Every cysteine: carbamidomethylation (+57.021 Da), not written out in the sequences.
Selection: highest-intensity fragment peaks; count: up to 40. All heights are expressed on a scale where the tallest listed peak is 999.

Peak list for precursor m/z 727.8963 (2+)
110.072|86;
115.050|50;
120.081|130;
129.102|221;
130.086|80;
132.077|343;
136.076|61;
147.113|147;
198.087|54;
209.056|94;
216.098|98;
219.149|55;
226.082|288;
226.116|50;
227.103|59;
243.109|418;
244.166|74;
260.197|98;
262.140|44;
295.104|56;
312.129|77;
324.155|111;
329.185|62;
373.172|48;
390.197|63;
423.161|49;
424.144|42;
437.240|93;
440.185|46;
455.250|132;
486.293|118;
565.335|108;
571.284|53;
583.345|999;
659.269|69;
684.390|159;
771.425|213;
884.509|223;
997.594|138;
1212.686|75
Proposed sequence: NQSQLLSTPPELK
Certainty: firm, 99%
Formula: C63H107N17O22
Precursor mass error: +0.3 ppm
Neutral mass: 1453.778 Da
Order taken from the database: N1-Q2, S3-Q4, P10-E11
Matched peaks:
110.072|86 "?";
115.050|50 "?";
120.081|130 "?";
129.102|221 "y(1)-H2O";
130.086|80 "y(1)-NH3";
132.077|343 "?";
136.076|61 "?";
147.113|147 "y(1)";
198.087|54 "internal QS-H2O";
209.056|94 "?";
216.098|98 "internal QS";
219.149|55 "?";
226.082|288 "b(2)-NH3";
226.116|50 "?";
227.103|59 "internal PE";
243.109|418 "b(2)";
244.166|74 "?";
260.197|98 "y(2)";
262.140|44 "?";
295.104|56 "?";
312.129|77 "b(3)-H2O";
324.155|111 "internal PPE";
329.185|62 "?";
373.172|48 "?";
390.197|63 "?";
423.161|49 "?";
424.144|42 "?";
437.240|93 "internal PPEL";
440.185|46 "b(4)-H2O";
455.250|132 "?";
486.293|118 "y(4)";
565.335|108 "y(5)-H2O";
571.284|53 "b(5)";
583.345|999 "y(5)";
659.269|69 "?";
684.390|159 "y(6)";
771.425|213 "y(7)";
884.509|223 "y(8)";
997.594|138 "y(9)";
1212.686|75 "y(11)"

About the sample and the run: Organisms in this study: Spodoptera frugiperda and Trichoplusia ni. The sample: strain: Sf21; material: cells; extract: tryptic peptides, high pH reversed-phase prefractionated; method: MaxQuant Andromeda peak list, HCD FTMS. Peptides were generated by digestion with trypsin. Fragments with a clear isotope pattern were recalculated as singly charged ions.